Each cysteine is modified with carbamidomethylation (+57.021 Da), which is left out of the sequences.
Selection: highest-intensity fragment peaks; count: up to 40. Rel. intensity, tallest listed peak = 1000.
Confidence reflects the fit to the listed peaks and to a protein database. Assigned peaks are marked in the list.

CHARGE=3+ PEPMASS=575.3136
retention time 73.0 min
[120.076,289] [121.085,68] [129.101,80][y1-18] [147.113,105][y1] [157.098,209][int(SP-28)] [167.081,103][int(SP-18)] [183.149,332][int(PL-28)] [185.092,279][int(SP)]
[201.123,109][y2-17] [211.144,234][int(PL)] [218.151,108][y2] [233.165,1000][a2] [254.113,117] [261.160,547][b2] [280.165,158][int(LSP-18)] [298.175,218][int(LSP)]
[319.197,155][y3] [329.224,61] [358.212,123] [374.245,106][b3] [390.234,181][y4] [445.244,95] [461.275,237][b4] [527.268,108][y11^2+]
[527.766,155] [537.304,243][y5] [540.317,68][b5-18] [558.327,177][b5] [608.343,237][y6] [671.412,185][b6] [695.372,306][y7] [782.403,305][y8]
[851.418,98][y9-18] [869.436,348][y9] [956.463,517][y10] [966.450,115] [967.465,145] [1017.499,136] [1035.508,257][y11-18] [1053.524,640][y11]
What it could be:
- FLLSPLPSSSSAFATAK	99%
Modified residues: none
Calculated monoisotopic mass: 1722.9192 Da
Precursor error: -0.2 ppm
Backbone bonds with an ion: 15 of 16
Species: Sordaria macrospora
Residues whose order the peaks leave open: F1-L2

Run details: The sample is from Sordaria macrospora. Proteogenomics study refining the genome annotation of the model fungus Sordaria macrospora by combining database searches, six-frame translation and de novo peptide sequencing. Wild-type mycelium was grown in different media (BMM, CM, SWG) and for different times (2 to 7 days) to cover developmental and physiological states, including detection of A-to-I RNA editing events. Experimental condition: strain: R19027 (wild type); genotype: wild type; genome: PRJNA391581; material: mycelium; time: 7 days; medium: BMM liquid medium; method: trypsin digestion, pH 8. Digested with trypsin.